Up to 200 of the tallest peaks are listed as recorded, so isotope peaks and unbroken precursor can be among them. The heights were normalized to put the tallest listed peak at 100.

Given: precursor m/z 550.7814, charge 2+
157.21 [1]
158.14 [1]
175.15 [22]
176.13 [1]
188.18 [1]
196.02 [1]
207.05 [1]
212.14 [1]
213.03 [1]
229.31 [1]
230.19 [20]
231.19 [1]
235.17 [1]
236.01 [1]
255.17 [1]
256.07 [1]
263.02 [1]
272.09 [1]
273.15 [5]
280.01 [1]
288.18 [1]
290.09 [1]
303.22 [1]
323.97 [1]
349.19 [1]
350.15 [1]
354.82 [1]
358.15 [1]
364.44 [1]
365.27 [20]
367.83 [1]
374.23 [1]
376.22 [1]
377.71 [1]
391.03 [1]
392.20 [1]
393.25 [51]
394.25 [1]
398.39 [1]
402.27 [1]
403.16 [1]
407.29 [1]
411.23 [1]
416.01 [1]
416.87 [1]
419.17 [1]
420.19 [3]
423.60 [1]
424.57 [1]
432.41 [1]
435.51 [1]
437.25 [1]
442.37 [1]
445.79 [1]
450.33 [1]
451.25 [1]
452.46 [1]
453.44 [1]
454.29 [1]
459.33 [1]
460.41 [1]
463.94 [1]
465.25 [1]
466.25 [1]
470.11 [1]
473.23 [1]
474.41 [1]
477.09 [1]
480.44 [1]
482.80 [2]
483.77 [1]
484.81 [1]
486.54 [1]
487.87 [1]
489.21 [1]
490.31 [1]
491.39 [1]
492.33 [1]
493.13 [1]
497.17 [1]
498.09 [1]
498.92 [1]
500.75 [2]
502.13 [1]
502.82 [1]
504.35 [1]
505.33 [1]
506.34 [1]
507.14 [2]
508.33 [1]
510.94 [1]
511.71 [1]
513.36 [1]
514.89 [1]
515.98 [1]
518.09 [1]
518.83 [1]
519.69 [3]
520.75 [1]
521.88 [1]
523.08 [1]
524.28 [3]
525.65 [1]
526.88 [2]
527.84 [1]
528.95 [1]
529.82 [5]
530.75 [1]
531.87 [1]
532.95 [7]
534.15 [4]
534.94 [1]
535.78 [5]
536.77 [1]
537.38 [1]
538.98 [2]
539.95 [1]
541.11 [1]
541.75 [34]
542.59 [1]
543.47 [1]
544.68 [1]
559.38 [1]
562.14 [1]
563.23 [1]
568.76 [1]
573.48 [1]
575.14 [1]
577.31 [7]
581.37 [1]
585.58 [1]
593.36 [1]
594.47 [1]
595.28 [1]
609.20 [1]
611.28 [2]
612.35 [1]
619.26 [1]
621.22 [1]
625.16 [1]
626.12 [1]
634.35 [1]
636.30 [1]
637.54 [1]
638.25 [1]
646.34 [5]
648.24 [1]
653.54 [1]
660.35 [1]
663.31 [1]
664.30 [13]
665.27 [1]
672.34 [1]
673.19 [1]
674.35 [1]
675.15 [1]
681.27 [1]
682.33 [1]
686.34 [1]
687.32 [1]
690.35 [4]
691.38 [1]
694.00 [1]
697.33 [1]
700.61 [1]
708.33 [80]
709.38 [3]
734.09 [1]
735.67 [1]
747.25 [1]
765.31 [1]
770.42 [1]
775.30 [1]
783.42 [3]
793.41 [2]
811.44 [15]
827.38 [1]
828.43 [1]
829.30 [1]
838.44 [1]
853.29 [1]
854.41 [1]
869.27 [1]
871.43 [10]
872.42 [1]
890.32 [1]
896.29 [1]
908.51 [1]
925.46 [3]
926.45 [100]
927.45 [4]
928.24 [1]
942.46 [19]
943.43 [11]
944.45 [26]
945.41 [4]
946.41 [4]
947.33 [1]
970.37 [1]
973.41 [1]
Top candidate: (tmt)-YPSSFDR (0.99)
PTMs: a TMT 6/10/11-plex tag on the N-terminus | Mass error: -1.7 ppm | Share of listed intensity explained: 63% | Specificity: one end was not made by the enzyme | Stretches of unproven order: P2-S3
Peak assignments: y1 175.15; y4 524.28; y6 708.33; b1 393.25; b3 577.31; b4 664.30; b5 811.44; b6 926.45; y2-NH3 273.15; y3-NH3 420.19; y6-H2O 690.35; b4-H2O 646.34; b5-H2O 793.41; a1 365.27; a5 783.42; precursor-H2O++ 541.75; b1 iso1 394.25; b4 iso1 665.27; y6-H2O iso1 691.38; y6 iso1 709.38; b6 iso1 927.45

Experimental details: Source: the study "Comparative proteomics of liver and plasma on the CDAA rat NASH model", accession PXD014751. The sample analysed here came from Rattus norvegicus. Recorded for this sample: strain: Han Wistar (RjHan:WI); time: 12 weeks on diet; diet: CDAA and CSAA animals mixed in one TMT plex. Digestion of the proteins employed trypsin. Precursors were fragmented using CID; instrument: Orbitrap Fusion Lumos. Expect fragment mass errors of up to 0.5 m/z.